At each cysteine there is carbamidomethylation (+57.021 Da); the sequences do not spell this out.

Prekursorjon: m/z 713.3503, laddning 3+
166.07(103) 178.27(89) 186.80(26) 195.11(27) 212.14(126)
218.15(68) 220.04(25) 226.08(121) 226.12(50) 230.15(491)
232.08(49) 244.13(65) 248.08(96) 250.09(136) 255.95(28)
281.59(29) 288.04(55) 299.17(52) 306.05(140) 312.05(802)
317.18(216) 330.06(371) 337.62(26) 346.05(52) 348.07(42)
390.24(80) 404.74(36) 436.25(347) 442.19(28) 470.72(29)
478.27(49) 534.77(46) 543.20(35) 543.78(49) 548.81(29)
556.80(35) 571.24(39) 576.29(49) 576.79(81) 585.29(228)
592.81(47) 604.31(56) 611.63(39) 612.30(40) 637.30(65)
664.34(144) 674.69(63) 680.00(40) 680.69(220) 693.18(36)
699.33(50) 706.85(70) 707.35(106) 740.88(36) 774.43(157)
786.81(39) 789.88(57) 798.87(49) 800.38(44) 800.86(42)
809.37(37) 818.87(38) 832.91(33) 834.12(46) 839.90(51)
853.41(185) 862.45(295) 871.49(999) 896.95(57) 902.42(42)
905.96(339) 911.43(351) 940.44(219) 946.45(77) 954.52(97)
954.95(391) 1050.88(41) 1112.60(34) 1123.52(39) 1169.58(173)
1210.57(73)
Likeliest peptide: TKSPEQEKSAT[Phospho]PPSSITAAK (80%) / TKSPEQEKS[Phospho]ATPPSSITAAK (20%)
Neutral mass: 2137.029 Da
Fragment ions (best match): y9 (871.49), b2 (230.15), y18++ (954.95), y17++ (911.43), y9++ (436.25), y18-H3PO4++ (905.96), y17-H3PO4++ (862.45), b11-H3PO4++ (585.29), precursor-H3PO4+++ (680.69), b3 (317.18), b11-H3PO4 (1169.58), y8 (774.43), b2-H2O (212.14), precursor-H2O+++ (707.35), y10-H3PO4 (954.52), y4 (390.24), y18-NH3++ (946.45), y12 (1210.57), y2 (218.15), TAA internal (244.13), y15-NH3++ (789.88), b3-H2O (299.17), PEQEKS internal (699.33), TAA-H2O internal (226.12), b10++ (543.78), b10-H2O++ (534.77), b7 (800.38), y17-H2O++ (902.42), PEQEK internal (612.30), y11 (1123.52), b15-H2O++ (809.37), y12-H3PO4++ (556.80), y12-H3PO4 (1112.60), SPEQ internal (442.19), PP internal (195.11)

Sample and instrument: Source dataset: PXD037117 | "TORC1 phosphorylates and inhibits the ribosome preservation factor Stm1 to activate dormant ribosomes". Species in the dataset: Saccharomyces cerevisiae and Homo sapiens. The sample: extract: phosphopeptides (Fe(III)-IMAC enrichment). MS/MS acquired on Orbitrap Fusion Lumos.